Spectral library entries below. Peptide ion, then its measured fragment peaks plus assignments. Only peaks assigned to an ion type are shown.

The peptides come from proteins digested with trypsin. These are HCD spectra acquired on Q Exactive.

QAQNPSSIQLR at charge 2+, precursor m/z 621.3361
86.097 100 immonium L/I
87.056 14 immonium N
101.071 59 a1+
172.108 11 a2+
175.119 64 y1+
182.093 27 b2-H2O+
183.077 12 b2-NH3+
200.103 25 b2+
288.202 12 y2+
311.135 18 b3-NH3+
328.162 12 b3+
612.328 12 parent-H2O++
616.378 12 y5+
703.409 15 y6+
800.463 89 y7+
914.505 22 y8+
1042.566 24 y9+
Posterior probability: 0.99

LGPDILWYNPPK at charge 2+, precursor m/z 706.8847
129.103 44 y1-H2O+
130.087 15 y1-NH3+
136.076 49 immonium Y
143.118 9 a2+
147.113 22 y1+
159.092 19 immonium W
171.113 10 b2+
226.156 12 y2-H2O+
244.166 34 y2+
270.109 32 int(GPD)
326.172 22 int(PDI)
341.219 100 y3+
355.198 23 a4+
383.194 18 b4+
438.237 10 y4-NH3+
455.261 19 y4+
618.328 14 y5+
804.404 32 y6+
917.488 23 y7+
Posterior probability: 0.99

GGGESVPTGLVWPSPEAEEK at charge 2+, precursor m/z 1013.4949
147.113 10 y1+
238.119 16 int(PTG-H2O)
244.093 9 int(GGE)
256.130 13 int(PTG)
258.145 9 y2-H2O+
273.120 6 a4+
298.140 11 int(PEA)
301.115 10 b4+
369.214 20 int(PTGL)
370.137 8 b5-H2O+
388.147 8 b5+
427.184 9 int(PEAE)
468.282 24 int(PTGLV)
469.205 10 b6-H2O+
476.237 11 y4+
556.226 8 int(PEAEE)
611.269 10 int(PSPEAE)
654.366 10 int(PTGLVW)
684.320 6 y6-H2O+
702.332 49 y6+
789.364 12 y7+
868.407 11 y8-H2O+
886.416 100 y8+
1054.487 7 y9-H2O+
1072.496 57 y9+
1171.567 10 y10+
1539.773 28 y14+
Posterior probability: 0.99

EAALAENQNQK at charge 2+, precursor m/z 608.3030
84.045 11 immonium E-H2O
84.081 12 immonium K-NH3
86.097 100 immonium L/I
101.071 9 immonium Q
102.055 11 a1+
129.103 25 y1-H2O+
130.086 8 y1-NH3+
147.113 16 y1+
157.134 24 int(AL-CO)
173.092 38 a2+
183.076 16 b2-H2O+
185.129 14 int(AL)
201.087 57 b2+
243.109 12 int(NQ)
254.113 20 b3-H2O+
256.166 10 int(AAL)
257.160 6 y2-H2O+
258.145 15 y2-NH3+
272.124 45 b3+
275.172 9 y2+
367.198 17 b4-H2O+
372.187 6 y3-NH3+
385.209 7 b4+
389.214 24 y3+
485.213 6 int(NQNQ)
500.248 10 y4-NH3+
517.273 11 y4+
614.290 10 y5-NH3+
631.317 25 y5+
742.350 7 y6-H2O+
743.336 7 y6-NH3+
760.359 32 y6+
814.364 12 y7-NH3+
831.396 62 y7+
944.475 12 y8+
1015.517 6 y9+
Posterior probability: 0.99